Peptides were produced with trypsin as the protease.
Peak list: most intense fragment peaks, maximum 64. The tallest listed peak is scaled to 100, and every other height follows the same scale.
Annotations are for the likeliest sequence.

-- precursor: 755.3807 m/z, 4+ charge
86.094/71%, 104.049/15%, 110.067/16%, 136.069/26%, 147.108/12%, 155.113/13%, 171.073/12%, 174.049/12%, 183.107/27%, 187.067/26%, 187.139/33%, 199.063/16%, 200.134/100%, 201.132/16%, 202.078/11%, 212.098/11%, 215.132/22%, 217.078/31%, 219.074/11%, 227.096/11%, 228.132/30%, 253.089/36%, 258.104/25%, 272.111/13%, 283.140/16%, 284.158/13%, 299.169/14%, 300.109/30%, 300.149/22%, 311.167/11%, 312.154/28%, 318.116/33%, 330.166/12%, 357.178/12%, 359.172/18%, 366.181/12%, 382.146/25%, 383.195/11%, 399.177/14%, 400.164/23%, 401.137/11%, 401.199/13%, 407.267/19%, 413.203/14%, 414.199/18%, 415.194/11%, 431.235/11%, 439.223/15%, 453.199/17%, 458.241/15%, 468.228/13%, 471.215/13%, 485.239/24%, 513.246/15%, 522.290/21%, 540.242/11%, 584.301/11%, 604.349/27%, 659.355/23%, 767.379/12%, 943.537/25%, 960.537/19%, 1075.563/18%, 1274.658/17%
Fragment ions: imm. L/I 86.094, y1 147.108, a2 200.134, b2 228.132, int. ADA 258.104, b3 299.169, int. LTD-H2O 312.154, int. ADM 318.116, int. LTD 330.166, int. ADAV 357.178, y9+++ 359.172, int. IHD 366.181, int. HDF 400.164, int. DTIA 401.199, y3 407.267, b4 414.199, b5 485.239, int. IHDF 513.246, y4 522.290, b6 584.301, y5 659.355, b8-H2O 767.379, y8 960.537, y9 1075.563, y11 1274.658
Proposed peptide: NIADAVNSVLTDTIADMAQDTSIHDFIK
Probability: 0.90
Other candidates: none
PTMs: none; Elemental formula: C129H208N34O47S; Intensity explained: 47%; Bonds covered: 12 of 27; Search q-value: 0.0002; Stretches of unproven order: N1-I2, N7-M17, A18-Q19, T21-I23, F26-I27